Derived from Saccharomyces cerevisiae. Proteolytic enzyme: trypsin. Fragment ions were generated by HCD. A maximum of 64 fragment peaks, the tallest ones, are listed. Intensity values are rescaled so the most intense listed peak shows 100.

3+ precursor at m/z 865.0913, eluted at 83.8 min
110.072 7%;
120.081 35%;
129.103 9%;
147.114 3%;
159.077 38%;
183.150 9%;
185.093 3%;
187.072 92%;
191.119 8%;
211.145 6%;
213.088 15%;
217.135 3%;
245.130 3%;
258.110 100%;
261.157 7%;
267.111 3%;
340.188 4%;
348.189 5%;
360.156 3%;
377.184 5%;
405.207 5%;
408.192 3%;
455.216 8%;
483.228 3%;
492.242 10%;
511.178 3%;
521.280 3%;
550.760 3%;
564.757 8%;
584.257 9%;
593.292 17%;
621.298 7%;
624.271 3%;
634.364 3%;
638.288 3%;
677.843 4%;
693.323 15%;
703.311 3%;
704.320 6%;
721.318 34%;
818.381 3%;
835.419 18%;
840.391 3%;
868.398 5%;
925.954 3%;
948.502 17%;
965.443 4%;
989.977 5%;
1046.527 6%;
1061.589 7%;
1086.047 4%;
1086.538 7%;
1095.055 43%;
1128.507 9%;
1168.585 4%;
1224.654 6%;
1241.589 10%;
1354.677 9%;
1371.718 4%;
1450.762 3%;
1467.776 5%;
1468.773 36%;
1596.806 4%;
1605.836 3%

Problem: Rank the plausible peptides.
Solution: DAAFPLEDEHPFYILIETSGSNK (0.99)

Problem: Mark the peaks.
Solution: 110.072 imm. H; 120.081 imm. F; 129.103 y1-H2O+; 147.114 y1+; 159.077 a2+; 183.150 internal PL-CO; 187.072 b2+; 211.145 internal PL; 217.135 internal FP-CO; 245.130 internal FP; 258.110 b3+; 261.157 y2+; 267.111 internal EH; 340.188 internal PLE; 348.189 y3+; 405.207 y4+; 408.192 internal PFY; 455.216 internal PLED; 492.242 y5+; 511.178 internal EDEH; 521.280 internal PFYI; 584.257 internal PLEDE; 593.292 y6+; 634.364 internal PFYIL; 704.320 y7-H2O+; 721.318 internal PLEDEH; 835.419 y8+; 948.502 y9+; 989.977 y17++; 1046.527 y18++; 1061.589 y10+; 1086.047 y19-H2O++; 1086.538 y19-NH3++; 1095.055 y19++; 1168.585 y20++; 1224.654 y11+; 1371.718 y12+; 1450.762 y13-H2O+; 1468.773 y13+; 1605.836 y14+